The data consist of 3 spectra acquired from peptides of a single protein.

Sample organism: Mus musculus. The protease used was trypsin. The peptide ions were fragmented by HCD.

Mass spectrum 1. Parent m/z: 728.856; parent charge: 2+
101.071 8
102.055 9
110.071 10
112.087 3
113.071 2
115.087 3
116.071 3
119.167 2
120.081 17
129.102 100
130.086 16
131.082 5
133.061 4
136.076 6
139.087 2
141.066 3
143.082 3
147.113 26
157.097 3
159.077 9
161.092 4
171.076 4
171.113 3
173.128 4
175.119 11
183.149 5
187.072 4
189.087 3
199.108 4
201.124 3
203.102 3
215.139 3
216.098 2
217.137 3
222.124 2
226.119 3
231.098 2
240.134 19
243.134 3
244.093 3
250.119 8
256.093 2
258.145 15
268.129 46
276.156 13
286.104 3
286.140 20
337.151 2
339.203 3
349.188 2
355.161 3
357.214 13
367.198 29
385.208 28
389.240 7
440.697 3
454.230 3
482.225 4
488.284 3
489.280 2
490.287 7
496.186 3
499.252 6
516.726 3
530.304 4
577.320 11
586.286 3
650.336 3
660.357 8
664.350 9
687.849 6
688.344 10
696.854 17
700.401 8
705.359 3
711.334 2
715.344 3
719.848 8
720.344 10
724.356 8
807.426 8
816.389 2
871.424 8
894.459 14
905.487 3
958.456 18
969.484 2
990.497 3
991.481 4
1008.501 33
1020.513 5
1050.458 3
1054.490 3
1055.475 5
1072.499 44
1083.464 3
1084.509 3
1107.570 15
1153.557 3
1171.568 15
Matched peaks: {"147.113": "y1", "276.156": "y2", "389.240": "y3", "490.287": "y4", "577.320": "y5", "724.356": "y6", "871.424": "y7", "958.456": "y8", "1072.499": "y9", "1171.568": "y10", "650.336": "y11++", "286.140": "b2", "385.208": "b3", "499.252": "b4", "586.286": "b5", "440.697": "b7++", "129.102": "y1-H2O", "130.086": "y1-NH3", "660.357": "y6-CH4SO", "807.426": "y7-CH4SO", "894.459": "y8-CH4SO", "1008.501": "y9-CH4SO", "1054.490": "y9-H2O", "1055.475": "y9-NH3", "1107.570": "y10-CH4SO", "1153.557": "y10-H2O", "268.129": "b2-H2O", "367.198": "b3-H2O", "482.225": "b4-NH3", "715.344": "b6-H2O", "816.389": "b7-CH4SO", "1050.458": "b9-H2O", "258.145": "a2", "357.214": "a3", "696.854": "prec-CH4SO++", "719.848": "prec-H2O++", "720.344": "prec-NH3++", "161.092": "int. ST-CO", "171.076": "int. ST-H2O", "189.087": "int. ST", "215.139": "int. TL", "243.134": "int. LE", "496.186": "int. NSFM[Oxidation]", "102.055": "imm E", "120.081": "imm F"}
Proposed sequence: [Formyl]-EKVNSFM[Oxidation]STLEK 90%

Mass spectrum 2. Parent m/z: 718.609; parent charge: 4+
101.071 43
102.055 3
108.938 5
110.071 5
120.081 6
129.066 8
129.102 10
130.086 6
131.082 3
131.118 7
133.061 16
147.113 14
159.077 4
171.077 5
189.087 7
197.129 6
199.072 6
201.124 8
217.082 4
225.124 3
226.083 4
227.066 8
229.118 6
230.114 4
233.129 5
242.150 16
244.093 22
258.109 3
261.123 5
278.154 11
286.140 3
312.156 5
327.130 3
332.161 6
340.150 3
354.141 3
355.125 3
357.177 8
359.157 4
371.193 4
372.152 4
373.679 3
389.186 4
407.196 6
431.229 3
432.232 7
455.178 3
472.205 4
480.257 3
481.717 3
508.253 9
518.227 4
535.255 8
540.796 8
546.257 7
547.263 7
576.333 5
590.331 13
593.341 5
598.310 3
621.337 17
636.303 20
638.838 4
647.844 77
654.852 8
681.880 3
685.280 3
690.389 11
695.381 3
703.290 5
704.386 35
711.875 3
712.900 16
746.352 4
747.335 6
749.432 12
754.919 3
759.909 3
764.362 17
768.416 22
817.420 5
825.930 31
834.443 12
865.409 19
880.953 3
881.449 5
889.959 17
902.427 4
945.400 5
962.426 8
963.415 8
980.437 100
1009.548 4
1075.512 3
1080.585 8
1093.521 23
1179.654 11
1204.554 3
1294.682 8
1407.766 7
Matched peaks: {"147.113": "y1", "278.154": "y2", "407.196": "y3", "535.255": "y4", "636.303": "y5", "764.362": "y6", "865.409": "y7", "980.437": "y8", "1093.521": "y9", "547.263": "y9++", "242.150": "b2", "371.193": "b3", "508.253": "b4", "621.337": "b5", "749.432": "b6", "1009.548": "b8", "1080.585": "b9", "540.796": "b9++", "1179.654": "b10", "590.331": "b10++", "1294.682": "b11", "647.844": "b11++", "432.232": "b11+++", "1407.766": "b12", "704.386": "b12++", "768.416": "b13++", "825.930": "b14++", "889.959": "b15++", "129.102": "y1-H2O", "130.086": "y1-NH3", "389.186": "y3-H2O", "518.227": "y4-NH3", "746.352": "y6-H2O", "747.335": "y6-NH3", "373.679": "y6-H2O++", "962.426": "y8-H2O", "963.415": "y8-NH3", "481.717": "y8-H2O++", "1075.512": "y9-H2O", "1204.554": "y10-NH3", "225.124": "b2-NH3", "638.838": "b11-H2O++", "695.381": "b12-H2O++", "759.909": "b13-NH3++", "817.420": "b14-NH3++", "880.953": "b15-H2O++", "881.449": "b15-NH3++", "480.257": "a4", "593.341": "a5", "189.087": "int. N[Deamidated]T-CO", "199.072": "int. N[Deamidated]T-H2O", "201.124": "int. DL-CO", "217.082": "int. N[Deamidated]T", "229.118": "int. DL", "230.114": "int. TQ", "233.129": "int. PY-CO", "244.093": "int. QD", "258.109": "int. QE", "261.123": "int. PY", "286.140": "int. AVD", "332.161": "int. PYA", "357.177": "int. DLQ", "359.157": "int. TQE", "372.152": "int. QDQ", "431.229": "int. PYAV", "472.205": "int. DLQD", "546.257": "int. PYAVD", "101.071": "imm Q", "102.055": "imm E", "110.071": "imm H"}
Proposed sequence: LQEHLKPYAVDLQDQIN[Deamidated]TQTQEMK 99%

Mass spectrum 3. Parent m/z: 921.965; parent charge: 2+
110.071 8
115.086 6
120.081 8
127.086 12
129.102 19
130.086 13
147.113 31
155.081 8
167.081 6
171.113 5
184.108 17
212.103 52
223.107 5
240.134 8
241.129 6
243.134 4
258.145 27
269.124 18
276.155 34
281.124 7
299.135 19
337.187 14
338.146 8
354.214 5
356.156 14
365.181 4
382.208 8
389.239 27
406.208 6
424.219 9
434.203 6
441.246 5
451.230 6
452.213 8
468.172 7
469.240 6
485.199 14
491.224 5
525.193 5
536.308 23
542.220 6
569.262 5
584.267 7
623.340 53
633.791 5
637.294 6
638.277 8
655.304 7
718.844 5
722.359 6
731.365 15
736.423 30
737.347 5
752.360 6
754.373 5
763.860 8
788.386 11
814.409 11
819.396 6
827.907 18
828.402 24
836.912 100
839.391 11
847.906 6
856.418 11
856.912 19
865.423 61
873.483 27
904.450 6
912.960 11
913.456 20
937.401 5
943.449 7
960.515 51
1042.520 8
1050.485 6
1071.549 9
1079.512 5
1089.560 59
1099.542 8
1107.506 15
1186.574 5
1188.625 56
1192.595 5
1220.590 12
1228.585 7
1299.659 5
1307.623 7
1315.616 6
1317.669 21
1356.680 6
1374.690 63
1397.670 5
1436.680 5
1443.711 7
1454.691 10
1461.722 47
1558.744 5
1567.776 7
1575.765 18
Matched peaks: {"147.113": "y1", "276.155": "y2", "389.239": "y3", "536.308": "y4", "623.340": "y5", "736.423": "y6", "873.483": "y7", "960.515": "y8", "1089.560": "y9", "1188.625": "y10", "1317.669": "y11", "1374.690": "y12", "1461.722": "y13", "731.365": "y13++", "1575.765": "y14", "788.386": "y14++", "836.912": "y15++", "865.423": "y16++", "171.113": "b2", "382.208": "b4", "469.240": "b5", "655.304": "b7", "754.373": "b8", "1107.506": "b11", "1220.590": "b12", "1307.623": "b13", "1454.691": "b14", "1567.776": "b15", "129.102": "y1-H2O", "130.086": "y1-NH3", "258.145": "y2-H2O", "1071.549": "y9-H2O", "1299.659": "y11-H2O", "1356.680": "y12-H2O", "1443.711": "y13-H2O", "722.359": "y13-H2O++", "1558.744": "y14-NH3", "827.907": "y15-H2O++", "828.402": "y15-NH3++", "856.418": "y16-H2O++", "856.912": "y16-NH3++", "365.181": "b4-NH3", "451.230": "b5-H2O", "452.213": "b5-NH3", "637.294": "b7-H2O", "638.277": "b7-NH3", "737.347": "b8-NH3", "1436.680": "b14-H2O", "718.844": "b14-H2O++", "354.214": "a4", "441.246": "a5", "1079.512": "a11", "1192.595": "a12", "912.960": "prec-H2O++", "913.456": "prec-NH3++", "127.086": "int. GP-CO", "155.081": "int. GP", "184.108": "int. PN-CO", "212.103": "int. PN", "243.134": "int. LE", "269.124": "int. GPN", "281.124": "int. PNS-H2O", "299.135": "int. PNS", "356.156": "int. GPNS", "485.199": "int. PNSGE", "584.267": "int. PNSGEV", "110.071": "imm H", "120.081": "imm F"}
Proposed sequence: LGPNSGEVESHLSFLEK 99%

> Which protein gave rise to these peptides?
Apolipoprotein A-IV (Apoa4, P06728).

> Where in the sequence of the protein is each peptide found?
LQEHLKPYAVDLQDQINTQTQEMK (131-154), LGPNSGEVESHLSFLEK (329-345), EKVNSFMSTLEK (349-360).

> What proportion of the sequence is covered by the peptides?
13% of the protein: 53 of 395 residues.